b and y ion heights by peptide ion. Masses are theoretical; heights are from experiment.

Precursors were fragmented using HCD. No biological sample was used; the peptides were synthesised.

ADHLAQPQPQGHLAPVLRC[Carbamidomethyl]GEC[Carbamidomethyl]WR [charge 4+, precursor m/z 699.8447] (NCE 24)
324.130 → 500 b3
437.214 → 333 b4
508.251 → 167 b5
636.310 → 500 b6
645.986 → 667 y16(3+)
702.337 → 167 y11(2+)
721.023 → 1000 y18(3+)
787.388 → 333 y20(3+)
825.083 → 167 y21(3+)
968.475 → 667 y16(2+)

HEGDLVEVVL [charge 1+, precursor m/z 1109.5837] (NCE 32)
267.109 → 370 b2
324.130 → 30 b3
439.157 → 510 b4
552.241 → 490 b5
651.310 → 710 b6
780.352 → 1000 b7
879.421 → 880 b8
978.489 → 450 b9

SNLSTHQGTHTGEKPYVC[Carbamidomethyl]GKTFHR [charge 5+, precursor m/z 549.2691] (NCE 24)
175.119 → 74 y1
202.082 → 1000 b2
280.651 → 37 y4(2+)
315.166 → 222 b3
422.213 → 111 y10(3+)
560.294 → 74 y4
560.616 → 111 y14(3+)
606.302 → 74 y15(3+)
632.816 → 185 y10(2+)
640.305 → 74 b6
701.678 → 74 y18(3+)
739.853 → 37 b14(2+)
789.896 → 37 y13(2+)
810.057 → 37 y21(3+)

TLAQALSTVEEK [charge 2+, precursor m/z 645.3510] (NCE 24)
147.113 → 40 y1
215.139 → 1000 b2
276.155 → 80 y2
286.176 → 330 b3
405.198 → 110 y3
414.235 → 170 b4
485.272 → 170 b5
502.767 → 110 y9(2+)
504.266 → 70 y4
538.285 → 340 y10(2+)
594.827 → 50 y11(2+)
598.356 → 90 b6
605.314 → 140 y5
685.388 → 20 b7
692.346 → 540 y6
805.430 → 520 y7
876.467 → 750 y8
1004.526 → 330 y9
1014.547 → 10 b10
1075.563 → 790 y10

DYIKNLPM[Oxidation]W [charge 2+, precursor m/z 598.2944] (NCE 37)
205.097 → 289 y1
279.098 → 600 b2
352.133 → 344 y2
392.182 → 144 b3
449.185 → 1000 y3
520.277 → 78 b4
562.269 → 67 y4
634.320 → 311 b5
747.404 → 489 b6
804.407 → 133 y6
844.456 → 22 b7
917.491 → 56 y7
991.492 → 22 b8

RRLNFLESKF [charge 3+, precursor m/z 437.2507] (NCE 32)
157.108 → 10 b2(2+)
166.086 → 410 y1
270.672 → 40 b4(2+)
294.181 → 40 y2
344.206 → 100 b5(2+)
381.213 → 30 y3
400.748 → 210 b6(2+)
465.269 → 1000 b7(2+)
508.785 → 430 b8(2+)
510.256 → 20 y4
572.833 → 630 b9(2+)
623.340 → 10 y5
687.405 → 20 b5
800.489 → 20 b6
929.532 → 40 b7

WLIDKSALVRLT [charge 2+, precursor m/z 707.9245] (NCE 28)
120.066 → 10 y1
233.150 → 10 y2
300.171 → 1000 b2
389.251 → 160 y3
413.255 → 130 b3
444.287 → 100 y8(2+)
488.319 → 120 y4
501.801 → 110 y9(2+)
528.282 → 160 b4
558.343 → 640 y10(2+)
591.853 → 160 b10(2+)
601.403 → 120 y5
614.885 → 320 y11(2+)
648.395 → 160 b11(2+)
656.377 → 60 b5
672.440 → 210 y6
743.409 → 60 b6
759.472 → 570 y7
814.446 → 20 b7
887.567 → 240 y8
927.530 → 30 b8
1002.594 → 370 y9
1026.598 → 40 b9
1115.678 → 350 y10
1228.762 → 30 y11

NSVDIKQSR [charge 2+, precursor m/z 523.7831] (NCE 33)
175.119 → 100 y1
202.082 → 290 b2
259.656 → 10 y4(2+)
262.151 → 70 y2
301.151 → 150 b3
316.198 → 150 y5(2+)
373.711 → 150 y6(2+)
390.210 → 200 y3
416.178 → 160 b4
423.246 → 270 y7(2+)
466.762 → 310 y8(2+)
518.305 → 400 y4
529.262 → 20 b5
631.389 → 380 y5
746.416 → 1000 y6
785.415 → 20 b7
845.484 → 350 y7
932.516 → 80 y8

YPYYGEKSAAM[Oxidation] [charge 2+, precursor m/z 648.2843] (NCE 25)
166.053 → 400 y1
237.090 → 130 y2
261.123 → 390 b2
262.131 → 40 y5(2+)
308.127 → 20 y3
395.159 → 30 y4
424.187 → 300 b3
518.226 → 110 y9(2+)
523.254 → 80 y5
565.761 → 70 b10(2+)
566.753 → 1000 y10(2+)
587.250 → 100 b4
652.297 → 50 y6
709.319 → 480 y7
773.314 → 30 b6
872.382 → 530 y8
901.409 → 30 b7
988.441 → 30 b8
1035.445 → 500 y9
1059.478 → 80 b9
1130.515 → 220 b10
1132.498 → 100 y10

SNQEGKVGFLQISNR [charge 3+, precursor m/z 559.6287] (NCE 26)
175.119 → 50 y1
202.082 → 450 b2
245.143 → 60 y4(2+)
289.162 → 70 y2
309.172 → 80 y5(2+)
330.141 → 150 b3
365.714 → 100 y6(2+)
376.194 → 690 y3
439.248 → 20 y7(2+)
459.183 → 130 b4
474.233 → 30 b9(2+)
489.278 → 1000 y4
516.205 → 10 b5
517.293 → 50 y9(2+)
530.775 → 50 b10(2+)
581.341 → 80 y10(2+)
594.804 → 60 b11(2+)
609.851 → 660 y11(2+)
617.337 → 940 y5
644.300 → 40 b6
674.373 → 640 y12(2+)
738.402 → 590 y13(2+)
743.368 → 60 b7
800.390 → 60 b8
877.489 → 60 y7
934.510 → 240 y8
947.458 → 170 b9
1033.579 → 120 y9
1060.542 → 70 b10
1188.601 → 40 b11

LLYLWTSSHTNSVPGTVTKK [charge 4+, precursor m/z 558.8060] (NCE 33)
147.113 → 80 y1
227.175 → 420 b2
275.208 → 50 y2
365.727 → 450 y7(2+)
376.255 → 120 y3
390.239 → 240 b3
475.324 → 70 y4
503.323 → 30 b4
566.322 → 30 y11(2+)
633.393 → 150 y6
634.852 → 40 y12(2+)
678.367 → 30 y13(2+)
689.402 → 20 b5
702.351 → 20 b12(2+)
721.884 → 80 y14(2+)
730.446 → 1000 y7
772.407 → 190 y15(2+)
829.514 → 20 y8
865.447 → 260 y16(2+)
916.546 → 40 y9
921.989 → 50 y17(2+)
1030.589 → 40 y10
1131.637 → 50 y11

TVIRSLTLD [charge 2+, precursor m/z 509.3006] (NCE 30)
134.045 → 250 y1
201.123 → 290 b2
247.129 → 310 y2
335.716 → 30 b6(2+)
348.177 → 40 y3
386.240 → 60 b7(2+)
470.309 → 60 b4
557.341 → 40 b5
670.425 → 260 b6
704.394 → 100 y6
771.472 → 1000 b7
817.478 → 850 y7
884.556 → 250 b8
916.546 → 20 y8

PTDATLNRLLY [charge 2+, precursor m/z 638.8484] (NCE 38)
182.081 → 210 y1
199.108 → 240 b2
295.165 → 30 y2
314.135 → 430 b3
385.172 → 130 b4
435.227 → 270 b8(2+)
491.769 → 50 b9(2+)
564.350 → 80 y4
678.393 → 250 y5
791.477 → 360 y6
892.525 → 510 y7
963.562 → 800 y8
982.532 → 50 b9
1078.589 → 1000 y9
1179.637 → 950 y10